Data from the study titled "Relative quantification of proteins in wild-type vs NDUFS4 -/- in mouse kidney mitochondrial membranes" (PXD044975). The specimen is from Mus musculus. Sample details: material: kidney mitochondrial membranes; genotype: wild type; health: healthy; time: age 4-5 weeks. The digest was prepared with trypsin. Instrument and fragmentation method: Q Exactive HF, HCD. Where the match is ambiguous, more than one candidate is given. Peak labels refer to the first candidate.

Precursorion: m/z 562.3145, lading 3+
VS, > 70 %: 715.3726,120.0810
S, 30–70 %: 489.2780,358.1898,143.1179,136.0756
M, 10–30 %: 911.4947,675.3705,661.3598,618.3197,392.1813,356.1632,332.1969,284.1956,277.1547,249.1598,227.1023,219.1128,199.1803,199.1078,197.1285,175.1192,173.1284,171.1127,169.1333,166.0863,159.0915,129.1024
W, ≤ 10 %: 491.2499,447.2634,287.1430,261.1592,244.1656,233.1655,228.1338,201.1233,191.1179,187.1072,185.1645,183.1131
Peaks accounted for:
715.37,y6
358.19,y6++
136.08,imm. Y
143.12,a2
489.28,y4
911.49,y8
171.11,b2
392.18,internal YID
618.32,y5
249.16,internal IY-CO
175.12,y1
199.11,internal PE-CO
227.10,internal PE
169.13,internal VP-CO
277.15,internal IY
284.20,b3
675.37,b6
197.13,internal VP
447.26,b4
228.13,internal VQ
491.25,internal YIDV
Match: AVIYIDVPVPEVQSR
Reliability: very high, 99%
Mods: none
Calculated mass: 1683.9196 Da
Error: +1.2 ppm
Explained intensity: 63%
Cleavages seen: 9 of 14
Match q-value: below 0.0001
From protein: NADH dehydrogenase [ubiquinone] 1 alpha subcomplex subunit 10, mitochondrial (Ndufa10, Q99LC3)
Organism: Mus musculus
Termini: one end was not made by the enzyme